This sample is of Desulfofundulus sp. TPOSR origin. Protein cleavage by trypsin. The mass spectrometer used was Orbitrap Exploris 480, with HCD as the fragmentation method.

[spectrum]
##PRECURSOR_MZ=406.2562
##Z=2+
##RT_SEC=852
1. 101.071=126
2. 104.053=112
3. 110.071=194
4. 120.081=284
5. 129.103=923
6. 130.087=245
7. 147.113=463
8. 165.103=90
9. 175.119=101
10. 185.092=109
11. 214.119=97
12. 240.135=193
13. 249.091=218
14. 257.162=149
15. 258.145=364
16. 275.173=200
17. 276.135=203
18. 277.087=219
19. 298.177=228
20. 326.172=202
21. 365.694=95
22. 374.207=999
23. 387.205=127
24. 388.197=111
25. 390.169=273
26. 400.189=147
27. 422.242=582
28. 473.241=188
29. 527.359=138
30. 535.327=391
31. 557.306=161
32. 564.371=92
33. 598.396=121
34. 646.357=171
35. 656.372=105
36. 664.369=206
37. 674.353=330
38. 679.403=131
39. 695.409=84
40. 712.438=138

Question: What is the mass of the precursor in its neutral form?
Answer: 810.498 Da [(m/z − 1.00728) × 2].

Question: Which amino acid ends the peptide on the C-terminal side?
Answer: Lysine (K)

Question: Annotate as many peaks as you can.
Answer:
y(1) +K	147.113
y(5)	527.359
y(6) +A	598.396
y(7) +N	712.438
b(2) +VN	214.119
y(1)-18	129.103
y(1)-17	130.087
y(7)-17	695.409
a(3)	257.162

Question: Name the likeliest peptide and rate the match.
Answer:
  VNAPVLAK (confidence 99%)

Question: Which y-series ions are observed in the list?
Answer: y1, y5, y6 and y7.

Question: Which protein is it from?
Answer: D-3-phosphoglycerate dehydrogenase (GFC01_12310, A0A6N7ISH2, Desulfofundulus thermobenzoicus), residues 386 to 393 (other genes whose proteins hold it: 1).